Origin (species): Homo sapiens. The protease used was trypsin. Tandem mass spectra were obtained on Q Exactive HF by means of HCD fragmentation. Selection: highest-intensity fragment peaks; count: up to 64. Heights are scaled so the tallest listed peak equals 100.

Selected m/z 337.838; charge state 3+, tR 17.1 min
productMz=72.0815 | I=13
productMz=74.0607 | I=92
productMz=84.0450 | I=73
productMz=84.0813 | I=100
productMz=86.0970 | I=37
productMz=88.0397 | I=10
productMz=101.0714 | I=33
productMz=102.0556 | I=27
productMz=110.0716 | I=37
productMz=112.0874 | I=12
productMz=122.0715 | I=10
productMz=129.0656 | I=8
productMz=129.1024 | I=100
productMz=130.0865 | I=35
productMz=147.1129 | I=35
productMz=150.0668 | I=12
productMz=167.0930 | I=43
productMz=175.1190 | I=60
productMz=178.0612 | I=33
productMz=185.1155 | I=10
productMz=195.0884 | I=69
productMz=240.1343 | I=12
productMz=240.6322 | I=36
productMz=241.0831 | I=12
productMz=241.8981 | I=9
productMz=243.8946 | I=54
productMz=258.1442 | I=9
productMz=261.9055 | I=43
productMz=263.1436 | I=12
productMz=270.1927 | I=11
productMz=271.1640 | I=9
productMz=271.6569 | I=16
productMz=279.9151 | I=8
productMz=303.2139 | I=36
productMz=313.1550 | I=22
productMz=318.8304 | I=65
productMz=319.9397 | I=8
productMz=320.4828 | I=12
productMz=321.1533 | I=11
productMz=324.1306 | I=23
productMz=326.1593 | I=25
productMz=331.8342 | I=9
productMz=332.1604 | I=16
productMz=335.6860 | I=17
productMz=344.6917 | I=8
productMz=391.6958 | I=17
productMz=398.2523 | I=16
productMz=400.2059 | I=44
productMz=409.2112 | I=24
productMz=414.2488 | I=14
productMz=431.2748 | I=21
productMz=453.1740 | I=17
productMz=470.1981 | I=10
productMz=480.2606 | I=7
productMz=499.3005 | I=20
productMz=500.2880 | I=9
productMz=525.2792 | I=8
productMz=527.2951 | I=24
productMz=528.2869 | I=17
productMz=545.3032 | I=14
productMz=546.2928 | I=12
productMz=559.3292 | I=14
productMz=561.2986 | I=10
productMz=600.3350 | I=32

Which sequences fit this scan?
GHEEQQKR (confidence 99%)

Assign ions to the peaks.
175.1190 = y1; 303.2139 = y2; 431.2748 = y3; 559.3292 = y4; 344.6917 = y5^2+; 409.2112 = y6^2+; 318.8304 = y7^3+; 195.0884 = b2; 324.1306 = b3; 453.1740 = b4; 414.2488 = y3-NH3; 271.6569 = y4-NH3^2+; 335.6860 = y5-H2O^2+; 400.2059 = y6-H2O^2+; 167.0930 = a2; 331.8342 = parent-H2O^3+; 332.1604 = parent-NH3^3+; 84.0450 = imm(E-H2O); 84.0813 = imm(K-NH3); 101.0714 = imm(Q); 102.0556 = imm(E); 110.0716 = imm(H); 112.0874 = imm(R-NH3)